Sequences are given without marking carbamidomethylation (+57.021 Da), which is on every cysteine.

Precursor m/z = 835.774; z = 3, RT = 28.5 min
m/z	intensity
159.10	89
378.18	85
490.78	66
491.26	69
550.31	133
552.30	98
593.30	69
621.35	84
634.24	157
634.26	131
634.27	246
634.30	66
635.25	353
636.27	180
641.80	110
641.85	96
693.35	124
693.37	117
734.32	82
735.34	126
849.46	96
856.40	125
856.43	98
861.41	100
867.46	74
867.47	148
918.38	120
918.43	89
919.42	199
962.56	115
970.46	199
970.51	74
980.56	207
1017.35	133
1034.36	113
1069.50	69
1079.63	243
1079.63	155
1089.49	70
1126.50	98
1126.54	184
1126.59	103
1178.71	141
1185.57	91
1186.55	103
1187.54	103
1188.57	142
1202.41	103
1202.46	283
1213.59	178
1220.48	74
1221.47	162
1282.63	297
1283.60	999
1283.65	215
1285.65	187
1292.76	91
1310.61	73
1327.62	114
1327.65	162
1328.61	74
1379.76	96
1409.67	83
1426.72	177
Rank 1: LRDPALNSIVVNSGVNYTTLCAK (secure, 99%)
Chemical formula: C108H181N31O35S
Matched intensity: 24%
Measured neutral mass: 2504.300 Da
Order not fixed by the main ion series: L1-S8, G14-V15, C21-K23
Assigned peaks: 378.18 = y3, 490.78 = b9++, 491.26 = y4, 693.35 = y6, 849.46 = b8-H2O, 856.43 = y7, 867.47 = b8, 970.46 = y8, 980.56 = b9, 1079.63 = b10, 1126.54 = y10, 1213.59 = y11, 1310.61 = y12-NH3, 1327.62 = y12, 1379.76 = b13, 1409.67 = y13-NH3, 1426.72 = y13

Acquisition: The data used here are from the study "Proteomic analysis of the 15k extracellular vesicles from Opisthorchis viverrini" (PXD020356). Organism(s): Opisthorchis viverrini. The study characterises the proteome of the larger extracellular vesicles (microvesicles pelleting at 15,000 g) released by the liver fluke Opisthorchis viverrini. Vesicles were split into surface-exposed peptides, luminal cargo and membrane-associated proteins, and each fraction was analysed by LC-MS/MS. Sample details: material: extracellular vesicles pelleting at 15,000 g (microvesicles); extract: EV cargo (luminal) proteins. Digested with trypsin. Instrument used: TripleTOF 6600.